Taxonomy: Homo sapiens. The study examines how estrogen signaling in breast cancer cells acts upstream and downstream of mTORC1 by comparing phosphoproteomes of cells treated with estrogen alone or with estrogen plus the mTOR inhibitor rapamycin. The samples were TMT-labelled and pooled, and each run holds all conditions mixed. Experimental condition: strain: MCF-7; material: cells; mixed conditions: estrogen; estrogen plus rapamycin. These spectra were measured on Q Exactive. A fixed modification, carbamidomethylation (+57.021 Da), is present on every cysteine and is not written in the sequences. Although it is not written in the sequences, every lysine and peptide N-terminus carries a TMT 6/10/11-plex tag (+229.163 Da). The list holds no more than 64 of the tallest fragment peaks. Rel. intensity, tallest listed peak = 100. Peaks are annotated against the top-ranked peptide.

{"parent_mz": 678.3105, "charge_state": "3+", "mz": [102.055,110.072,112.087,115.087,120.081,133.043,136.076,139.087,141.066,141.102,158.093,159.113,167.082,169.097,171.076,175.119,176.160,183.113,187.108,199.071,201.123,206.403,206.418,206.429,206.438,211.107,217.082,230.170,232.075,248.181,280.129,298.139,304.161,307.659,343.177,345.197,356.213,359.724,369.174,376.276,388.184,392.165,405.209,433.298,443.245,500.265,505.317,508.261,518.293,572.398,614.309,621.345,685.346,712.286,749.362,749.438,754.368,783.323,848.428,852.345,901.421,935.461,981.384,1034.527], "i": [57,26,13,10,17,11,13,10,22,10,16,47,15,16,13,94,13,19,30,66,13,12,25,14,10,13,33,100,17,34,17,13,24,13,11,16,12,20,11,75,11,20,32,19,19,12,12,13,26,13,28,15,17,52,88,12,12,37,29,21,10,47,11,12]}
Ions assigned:
mz,ion
102.055,imm(E)
112.087,imm(R-NH3)
133.043,imm(C(cam))
158.093,y_1-NH3
175.119,y_1
230.170,whole tag
304.161,y_2
356.213,b_2-H3PO4
388.184,y_3-NH3
405.209,y_3
443.245,b_3-H3PO4
500.265,b_4-H3PO4
518.293,y_4
614.309,b_5-H3PO4
685.346,b_6-H3PO4
712.286,b_5
749.362,y_6
783.323,b_6
848.428,y_7
852.345,b_7-H2O
901.421,b_8-H3PO4
935.461,y_8
981.384,b_8-H2O
1034.527,y_9
Match: GS(+79.97)SGNASEVSVACLTER (0.75); or GSS(+79.97)GNASEVSVACLTER (0.20)
Taxon: Homo sapiens
Observed mass: 2031.910 Da